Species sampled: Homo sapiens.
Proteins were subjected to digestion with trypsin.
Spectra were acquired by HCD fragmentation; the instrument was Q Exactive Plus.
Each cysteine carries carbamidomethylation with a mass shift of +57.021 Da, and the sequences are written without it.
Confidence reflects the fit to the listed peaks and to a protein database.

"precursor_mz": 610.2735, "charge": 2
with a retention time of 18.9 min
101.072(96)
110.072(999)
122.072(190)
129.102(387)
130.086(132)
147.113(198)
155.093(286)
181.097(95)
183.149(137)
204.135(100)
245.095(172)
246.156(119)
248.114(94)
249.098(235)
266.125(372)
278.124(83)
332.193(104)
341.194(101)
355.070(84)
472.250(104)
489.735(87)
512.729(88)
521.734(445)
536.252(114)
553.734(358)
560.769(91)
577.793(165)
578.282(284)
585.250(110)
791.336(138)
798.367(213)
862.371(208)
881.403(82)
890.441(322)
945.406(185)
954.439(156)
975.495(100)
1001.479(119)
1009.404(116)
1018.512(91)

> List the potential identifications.
LPM(ox)ASSM(ox)EHGK - 90%

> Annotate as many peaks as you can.
110.07: imm. H
129.10: y1-H2O
130.09: y1-NH3
147.11: y1
183.15: a2
204.14: y2
341.19: y3
521.73: y10-CH4SO²⁺
553.73: y10²⁺
791.34: y7
862.37: y8
945.41: y9-CH4SO
1009.40: y9

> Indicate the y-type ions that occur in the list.
y1, y2, y3, y7, y8, y9 and y10.

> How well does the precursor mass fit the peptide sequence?
theoretical_mz=610.2759; error=-4.0 ppm.

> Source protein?
Spectrin beta chain, non-erythrocytic 2 (SPTBN2, O15020), residues 1508 to 1518.